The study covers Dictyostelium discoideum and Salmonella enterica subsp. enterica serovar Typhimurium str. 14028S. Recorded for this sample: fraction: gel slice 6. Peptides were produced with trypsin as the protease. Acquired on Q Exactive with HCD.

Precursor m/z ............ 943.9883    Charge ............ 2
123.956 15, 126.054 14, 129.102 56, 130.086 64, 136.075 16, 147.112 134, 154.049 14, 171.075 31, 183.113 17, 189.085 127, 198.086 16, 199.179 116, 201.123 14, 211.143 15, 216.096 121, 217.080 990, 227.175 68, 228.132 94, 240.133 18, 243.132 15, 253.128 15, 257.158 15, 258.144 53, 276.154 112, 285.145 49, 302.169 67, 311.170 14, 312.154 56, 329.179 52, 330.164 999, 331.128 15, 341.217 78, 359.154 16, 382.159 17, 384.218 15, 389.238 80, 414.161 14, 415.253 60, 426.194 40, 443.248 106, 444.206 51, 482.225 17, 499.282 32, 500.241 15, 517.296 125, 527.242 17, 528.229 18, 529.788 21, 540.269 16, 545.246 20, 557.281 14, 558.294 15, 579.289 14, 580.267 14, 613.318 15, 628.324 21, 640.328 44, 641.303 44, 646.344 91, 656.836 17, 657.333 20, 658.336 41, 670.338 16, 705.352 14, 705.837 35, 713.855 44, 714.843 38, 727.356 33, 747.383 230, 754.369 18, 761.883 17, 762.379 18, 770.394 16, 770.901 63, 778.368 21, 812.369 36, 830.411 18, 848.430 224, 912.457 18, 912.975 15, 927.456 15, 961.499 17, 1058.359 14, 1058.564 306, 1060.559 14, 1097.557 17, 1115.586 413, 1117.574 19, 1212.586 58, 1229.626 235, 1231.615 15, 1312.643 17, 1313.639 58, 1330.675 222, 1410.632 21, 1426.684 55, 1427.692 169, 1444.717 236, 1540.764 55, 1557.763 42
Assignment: SEIINTNGPLTTEQLEK
Certainty: very high, 99%
Calculated mass: 1885.9633 Da; Share of listed intensity explained: 83%; Bonds covered: 13 of 16; Protein match: Pyruvate dehydrogenase complex subunit homolog DDB_G0271564, mitochondrial (pdhX, Q86AD5); Protein positions: 327-343; Organism: Dictyostelium discoideum; Precursor neutral mass: 1885.962 Da
Fragment ions:
129.10 → y1-H2O+
130.09 → y1-NH3+
147.11 → y1+
189.09 → a2+
198.09 → internal NT-H2O
199.18 → internal II-CO
211.14 → internal PL
216.10 → internal NT
217.08 → b2+
227.18 → internal II
228.13 → internal IN
243.13 → internal EI
258.14 → y2-H2O+
276.15 → y2+
302.17 → a3+
311.17 → internal INT-H2O
312.15 → b3-H2O+
329.18 → internal INT
330.16 → b3+
341.22 → internal IIN
359.15 → internal TEQ
389.24 → y3+
415.25 → a4+
443.25 → b4+
499.28 → y4-H2O+
517.30 → y4+
529.79 → y9++
540.27 → b5-NH3+
558.29 → y10++
628.32 → y5-H2O+
640.33 → b6-H2O+
656.84 → y12-H2O++
657.33 → y12-NH3++
658.34 → b6+
670.34 → internal PLTTEQ
713.86 → y13-H2O++
747.38 → y6+
754.37 → b7-H2O+
770.39 → y14-H2O++
812.37 → b8-NH3+
848.43 → y7+
1058.56 → y9+
1115.59 → y10+
1229.63 → y11+
1313.64 → y12-NH3+
1330.68 → y12+
1427.69 → y13-NH3+
1444.72 → y13+
1540.76 → y14-NH3+